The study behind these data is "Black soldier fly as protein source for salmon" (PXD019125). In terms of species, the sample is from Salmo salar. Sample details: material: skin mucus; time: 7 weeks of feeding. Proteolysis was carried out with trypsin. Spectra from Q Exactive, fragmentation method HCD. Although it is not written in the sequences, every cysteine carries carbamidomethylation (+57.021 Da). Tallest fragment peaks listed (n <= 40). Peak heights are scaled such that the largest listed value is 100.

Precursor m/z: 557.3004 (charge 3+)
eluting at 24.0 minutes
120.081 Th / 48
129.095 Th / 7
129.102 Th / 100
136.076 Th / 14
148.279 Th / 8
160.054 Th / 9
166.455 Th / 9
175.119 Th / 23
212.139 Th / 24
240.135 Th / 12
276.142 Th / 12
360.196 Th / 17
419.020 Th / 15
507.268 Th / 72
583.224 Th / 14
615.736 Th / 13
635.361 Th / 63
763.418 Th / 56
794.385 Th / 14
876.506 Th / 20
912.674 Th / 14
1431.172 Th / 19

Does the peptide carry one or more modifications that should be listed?
Yes, the peptide is modified: oxidation on M1.

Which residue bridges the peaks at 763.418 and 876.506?
Peak-to-peak difference 113.088; matches leucine or isoleucine (L/I), residue mass 113.084.

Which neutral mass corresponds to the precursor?
1668.879 Da; that is (m/z − 1.00728) times 3.

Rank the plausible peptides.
{"M[Oxidation]KVASFNIQKFGQR": "confident, 98%"}

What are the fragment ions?
immonium F at 120.081, y_1 at 175.119, b_2-CH4SO at 212.139, b_2 at 276.142, y_3 at 360.196, y_4 at 507.268, y_5 at 635.361, y_6 at 763.418, b_7 at 794.385, y_7 at 876.506

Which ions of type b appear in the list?
b2 and b7.